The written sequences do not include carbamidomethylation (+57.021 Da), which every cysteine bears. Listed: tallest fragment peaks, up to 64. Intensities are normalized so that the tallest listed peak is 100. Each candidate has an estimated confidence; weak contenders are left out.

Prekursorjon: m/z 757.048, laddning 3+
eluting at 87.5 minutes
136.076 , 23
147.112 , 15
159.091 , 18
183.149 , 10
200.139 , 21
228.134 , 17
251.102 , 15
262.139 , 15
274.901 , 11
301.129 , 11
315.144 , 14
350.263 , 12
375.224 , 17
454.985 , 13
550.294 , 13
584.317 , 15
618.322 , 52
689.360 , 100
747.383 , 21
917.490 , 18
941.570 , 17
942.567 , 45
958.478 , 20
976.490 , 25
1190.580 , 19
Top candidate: FSLVHYAGTVDYNIAGWLDK (0.90)
Modifications: none
Molecular formula: C107H153N25O30
Calculated monoisotopic mass: 2268.1215 Da
Backbone bonds with an ion: 9 of 19
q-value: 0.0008
Peptide ends: one end was not made by the enzyme
Identified fragments: 136.076 imm(Y) | 147.112 y1 | 159.091 imm(W) | 200.139 NI-CO internal | 228.134 NI internal | 262.139 y2 | 301.129 HY internal | 315.144 AGW internal | 375.224 y3 | 584.317 b5 | 618.322 y5 | 689.360 y6 | 747.383 b6 | 958.478 b9-H2O | 976.490 b9 | 1190.580 b11

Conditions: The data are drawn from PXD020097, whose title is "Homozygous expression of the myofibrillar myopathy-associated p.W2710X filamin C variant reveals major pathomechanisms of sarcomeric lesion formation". The sample was taken from Mus musculus. Laser microdissection of type I and II soleus fiber sarcoplasm; formic acid lysis, reduction/alkylation, tryptic digestion; ~200 ng peptides on UltiMate 3000 nano LC coupled to Q Exactive, label-free DDA; Mascot search, spectral counting. The sample: material: soleus muscle fiber sarcoplasm, laser-microdissected; extract: tryptic digest. Proteins were digested with trypsin. Mass spectrometer: Q Exactive.